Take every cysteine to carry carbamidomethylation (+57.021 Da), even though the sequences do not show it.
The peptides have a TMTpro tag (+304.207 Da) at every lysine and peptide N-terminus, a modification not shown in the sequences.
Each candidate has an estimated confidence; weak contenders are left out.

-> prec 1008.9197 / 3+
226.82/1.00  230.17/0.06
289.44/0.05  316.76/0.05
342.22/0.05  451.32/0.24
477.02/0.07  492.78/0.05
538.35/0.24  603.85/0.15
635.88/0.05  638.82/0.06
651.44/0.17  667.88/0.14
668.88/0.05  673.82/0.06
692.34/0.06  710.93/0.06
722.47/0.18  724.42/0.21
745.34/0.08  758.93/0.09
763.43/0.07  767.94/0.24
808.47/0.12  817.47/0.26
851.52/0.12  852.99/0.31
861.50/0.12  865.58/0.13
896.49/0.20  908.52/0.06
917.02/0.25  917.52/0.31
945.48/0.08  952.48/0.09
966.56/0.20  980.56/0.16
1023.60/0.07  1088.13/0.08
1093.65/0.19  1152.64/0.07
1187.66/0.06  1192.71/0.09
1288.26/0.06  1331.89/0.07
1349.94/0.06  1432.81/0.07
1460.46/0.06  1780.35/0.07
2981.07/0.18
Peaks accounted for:
451.32	y_1
538.35	y_2
603.85	b_5++
651.44	y_3
667.88	b_6++
722.47	y_4
724.42	b_7++
758.93	b_8-H2O++
767.94	b_8++
808.47	b_9-H2O++
817.47	b_9++
851.52	y_5
852.99	b_10++
865.58	b_2
917.02	b_11++
917.52	b_11++ 13C
966.56	b_12++
980.56	y_6
1093.65	y_7
1187.66	b_16++
1192.71	y_8
ID: QKPEDQISVAQVIEEALSK
Reliability: high
Formula: C115[13C]21H229N27[15N]6O42; Precursor error: +1.6 ppm; Cleavages seen: 15 of 18; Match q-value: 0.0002; Source protein: tRNA pseudouridine synthase A (truA, Q6MQH6); Position in protein: 22-40; Neutral mass: 3023.737 Da; Order taken from the database: Q1-K2, P3-D5

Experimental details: Sample: Bdellovibrio bacteriovorus HD100. Sample conditions: strain: HD100 and K-12 MG1655; material: cell pellet; genotype: wild type; medium: Ca/HEPES buffer. The protease here was trypsin. Instrument: Orbitrap Fusion Lumos.